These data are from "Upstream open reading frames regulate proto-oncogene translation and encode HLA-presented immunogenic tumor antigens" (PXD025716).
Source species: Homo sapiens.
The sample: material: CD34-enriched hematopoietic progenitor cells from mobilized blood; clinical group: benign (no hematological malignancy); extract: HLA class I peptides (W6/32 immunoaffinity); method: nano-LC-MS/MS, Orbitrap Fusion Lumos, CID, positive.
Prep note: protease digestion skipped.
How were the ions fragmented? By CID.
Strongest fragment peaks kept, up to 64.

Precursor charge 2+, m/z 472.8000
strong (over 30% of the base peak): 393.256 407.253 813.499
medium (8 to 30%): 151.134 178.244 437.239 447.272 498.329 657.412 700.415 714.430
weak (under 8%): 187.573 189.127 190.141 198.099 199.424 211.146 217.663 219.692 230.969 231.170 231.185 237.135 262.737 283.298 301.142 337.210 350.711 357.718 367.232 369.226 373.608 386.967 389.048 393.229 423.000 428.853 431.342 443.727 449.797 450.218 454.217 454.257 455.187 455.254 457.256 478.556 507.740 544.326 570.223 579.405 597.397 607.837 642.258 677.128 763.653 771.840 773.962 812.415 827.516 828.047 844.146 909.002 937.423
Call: LPHVPLGVI [99%]
Calculated monoisotopic mass: 943.5855 Da
Precursor error: -0.0 ppm
Matched intensity: 59%
Bond coverage: 7 of 8
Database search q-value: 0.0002
Taxon: Homo sapiens
Residues the ladder does not order: L1-P2
Peaks accounted for: 231.170 y2+; 498.329 y5+; 597.397 y6+; 211.146 b2+; 447.272 b4+; 544.326 b5+; 657.412 b6+; 714.430 b7+; 357.718 b7++; 813.499 b8+; 407.253 b8++; 237.135 internal-HV; 367.232 internal-VPLG